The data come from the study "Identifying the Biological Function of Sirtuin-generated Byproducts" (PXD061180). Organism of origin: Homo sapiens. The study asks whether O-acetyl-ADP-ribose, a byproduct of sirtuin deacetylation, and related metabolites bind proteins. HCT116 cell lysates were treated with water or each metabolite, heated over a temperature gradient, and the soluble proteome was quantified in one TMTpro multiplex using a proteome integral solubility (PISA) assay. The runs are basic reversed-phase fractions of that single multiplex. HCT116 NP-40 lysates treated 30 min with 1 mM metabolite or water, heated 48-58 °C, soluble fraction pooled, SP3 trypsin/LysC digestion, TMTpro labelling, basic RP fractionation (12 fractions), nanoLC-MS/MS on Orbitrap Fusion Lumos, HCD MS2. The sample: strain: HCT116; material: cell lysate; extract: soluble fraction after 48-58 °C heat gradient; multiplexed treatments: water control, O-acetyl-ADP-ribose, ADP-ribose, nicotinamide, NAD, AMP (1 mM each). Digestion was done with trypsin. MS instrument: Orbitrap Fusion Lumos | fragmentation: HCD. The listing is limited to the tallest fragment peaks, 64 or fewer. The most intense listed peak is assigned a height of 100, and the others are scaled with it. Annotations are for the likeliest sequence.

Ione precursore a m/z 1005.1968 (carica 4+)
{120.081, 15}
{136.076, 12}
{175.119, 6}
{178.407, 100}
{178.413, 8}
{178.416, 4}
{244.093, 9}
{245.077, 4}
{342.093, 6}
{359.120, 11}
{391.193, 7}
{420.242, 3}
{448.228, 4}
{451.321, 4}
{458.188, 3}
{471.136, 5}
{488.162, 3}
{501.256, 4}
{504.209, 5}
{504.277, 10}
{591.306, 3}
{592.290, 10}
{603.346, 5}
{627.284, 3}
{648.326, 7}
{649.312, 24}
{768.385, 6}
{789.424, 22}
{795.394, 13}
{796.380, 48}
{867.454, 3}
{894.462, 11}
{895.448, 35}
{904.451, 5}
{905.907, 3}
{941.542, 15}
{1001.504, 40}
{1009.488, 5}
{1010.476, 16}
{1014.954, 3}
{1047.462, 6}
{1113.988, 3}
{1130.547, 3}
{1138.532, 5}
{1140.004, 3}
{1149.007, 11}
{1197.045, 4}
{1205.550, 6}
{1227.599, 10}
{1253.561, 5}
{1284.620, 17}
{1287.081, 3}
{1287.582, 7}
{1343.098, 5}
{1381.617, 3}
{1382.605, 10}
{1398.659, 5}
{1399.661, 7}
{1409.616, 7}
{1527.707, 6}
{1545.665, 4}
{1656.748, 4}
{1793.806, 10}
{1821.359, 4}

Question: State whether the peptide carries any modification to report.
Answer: Yes (a TMTpro tag on the N-terminus and oxidation on M15).

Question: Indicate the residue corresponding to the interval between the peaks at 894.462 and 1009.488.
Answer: The gap is 115.026, which matches aspartate (D), residue mass 115.027.

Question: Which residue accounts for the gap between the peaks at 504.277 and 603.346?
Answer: Observed difference: 99.069. Matching residue: valine (V). Residue mass: 99.068.

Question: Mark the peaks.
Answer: 120.08 (immonium F), 136.08 (immonium Y), 175.12 (y1), 359.12 (internal-DQD), 391.19 (y3), 458.19 (internal-VDQD), 488.16 (internal-DQDE), 501.26 (y8 2+), 504.28 (y4), 591.31 (b3), 603.35 (y5), 648.33 (b4), 789.42 (y6), 795.39 (b5), 894.46 (b6), 904.45 (y7), 1001.50 (y8), 1009.49 (b7), 1130.55 (y9), 1227.60 (y10), 1284.62 (y11), 1381.62 (b10), 1398.66 (y12), 1399.66 (y12 isotope), 1527.71 (y13), 1656.75 (y14), 1793.81 (y15)

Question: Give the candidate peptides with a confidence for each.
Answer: [TMTpro]-NGDGFVDQDEYIADM[Oxidation]FSHEENGPEPDWVLSER
Probability: 99%

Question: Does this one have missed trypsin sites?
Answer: Missed sites: 0.

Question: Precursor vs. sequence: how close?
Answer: m/z (calc) = 1005.1975; error = -0.7 ppm.

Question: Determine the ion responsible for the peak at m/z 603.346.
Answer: At m/z 603.346: y5, corresponding to the last 5 residues (VLSER), charge 1+.